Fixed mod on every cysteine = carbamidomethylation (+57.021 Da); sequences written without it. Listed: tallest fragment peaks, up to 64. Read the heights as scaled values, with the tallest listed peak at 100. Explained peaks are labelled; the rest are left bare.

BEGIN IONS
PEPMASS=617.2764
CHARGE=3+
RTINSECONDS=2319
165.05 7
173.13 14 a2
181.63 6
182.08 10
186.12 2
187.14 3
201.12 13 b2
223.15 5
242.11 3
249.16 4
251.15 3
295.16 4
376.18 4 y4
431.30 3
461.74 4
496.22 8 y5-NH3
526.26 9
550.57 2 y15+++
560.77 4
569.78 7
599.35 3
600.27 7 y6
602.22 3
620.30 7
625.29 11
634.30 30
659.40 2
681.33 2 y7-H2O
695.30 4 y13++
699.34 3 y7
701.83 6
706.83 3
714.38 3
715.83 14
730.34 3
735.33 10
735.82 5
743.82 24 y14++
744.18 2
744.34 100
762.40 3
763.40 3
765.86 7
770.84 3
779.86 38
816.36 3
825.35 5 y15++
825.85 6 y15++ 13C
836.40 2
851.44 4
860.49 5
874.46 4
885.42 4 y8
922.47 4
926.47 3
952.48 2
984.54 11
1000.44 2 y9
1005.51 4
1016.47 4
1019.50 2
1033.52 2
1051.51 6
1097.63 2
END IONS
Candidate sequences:
- SLYPGSMNDWVSHGGDK | 0.99
Mods: none
Molecular formula: C80H116N22O27S
Theoretical neutral mass: 1848.8101 Da
Precursor mass error: -1.5 ppm
Intensity explained: 20%
Backbone bonds with an ion: 8 of 16
Protein: Thiosulfate:glutathione sulfurtransferase (RDL1, Q12305)
Species: Saccharomyces cerevisiae
Peptide ends: one end was not made by the enzyme
Order not fixed by the main ion series: S1-L2, G5-N8, S12-H13, G14-K17

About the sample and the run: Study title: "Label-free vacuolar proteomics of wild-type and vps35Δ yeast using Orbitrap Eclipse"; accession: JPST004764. The sample was taken from Saccharomyces cerevisiae. Sample details: strain: BY4741; material: isolated vacuoles; genotype: vps35 deletion; time: stationary phase. Proteolysis: trypsin. The instrument in this experiment was Orbitrap Eclipse; ions were fragmented by HCD.